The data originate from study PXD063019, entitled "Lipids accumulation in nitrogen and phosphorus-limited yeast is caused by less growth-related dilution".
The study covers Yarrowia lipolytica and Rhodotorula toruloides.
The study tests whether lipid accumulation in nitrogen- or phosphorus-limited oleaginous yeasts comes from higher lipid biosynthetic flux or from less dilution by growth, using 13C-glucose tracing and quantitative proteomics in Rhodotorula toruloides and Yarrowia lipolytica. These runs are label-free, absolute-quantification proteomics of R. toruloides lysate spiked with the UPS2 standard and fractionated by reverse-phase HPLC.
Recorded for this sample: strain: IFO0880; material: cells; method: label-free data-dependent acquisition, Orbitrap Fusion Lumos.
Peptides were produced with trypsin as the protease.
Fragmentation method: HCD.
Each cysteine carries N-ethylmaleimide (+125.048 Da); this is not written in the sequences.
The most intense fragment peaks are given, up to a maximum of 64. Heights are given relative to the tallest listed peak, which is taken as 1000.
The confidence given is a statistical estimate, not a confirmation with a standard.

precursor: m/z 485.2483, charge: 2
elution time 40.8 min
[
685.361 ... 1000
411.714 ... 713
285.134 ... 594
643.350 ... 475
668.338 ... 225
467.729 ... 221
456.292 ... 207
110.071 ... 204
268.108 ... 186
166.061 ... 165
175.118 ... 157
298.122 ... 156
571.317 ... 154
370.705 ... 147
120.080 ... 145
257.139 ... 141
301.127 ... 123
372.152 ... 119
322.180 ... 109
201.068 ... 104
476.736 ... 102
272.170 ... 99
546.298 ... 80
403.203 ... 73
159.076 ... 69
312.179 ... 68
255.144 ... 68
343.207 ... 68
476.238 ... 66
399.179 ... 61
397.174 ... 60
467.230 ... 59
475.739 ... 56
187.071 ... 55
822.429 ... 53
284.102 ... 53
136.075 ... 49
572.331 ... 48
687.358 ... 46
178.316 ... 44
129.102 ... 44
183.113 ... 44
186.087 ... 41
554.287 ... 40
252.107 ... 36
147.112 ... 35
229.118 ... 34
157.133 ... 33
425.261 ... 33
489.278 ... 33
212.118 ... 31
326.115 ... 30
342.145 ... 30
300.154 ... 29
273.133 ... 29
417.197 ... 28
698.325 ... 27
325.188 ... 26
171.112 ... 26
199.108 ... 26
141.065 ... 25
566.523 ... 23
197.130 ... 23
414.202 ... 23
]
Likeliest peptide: FHNDLAPR, 0.99
Modified residues: none
Calculated mass: 968.4828 Da
Precursor mass error: -0.8 ppm
Share of listed intensity explained: 58%
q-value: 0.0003
Precursor neutral mass: 968.482 Da
Order not fixed by the main ion series: none
Assignments: 175.118 [y1]; 272.170 [y2]; 343.207 [y3]; 456.292 [y4]; 571.317 [y5]; 685.361 [y6]; 822.429 [y7]; 411.714 [y7 2+]; 285.134 [b2]; 399.179 [b3]; 698.325 [b6]; 255.144 [y2-NH3]; 554.287 [y5-NH3]; 668.338 [y6-NH3]; 403.203 [y7-NH3 2+]; 257.139 [a2]; 476.238 [p-H2O 2+]; 476.736 [p-NH3 2+]; 229.118 [int(DL)]; 252.107 [int(HN)]; 300.154 [int(DLA)]; 110.071 [H immonium]; 120.080 [F immonium]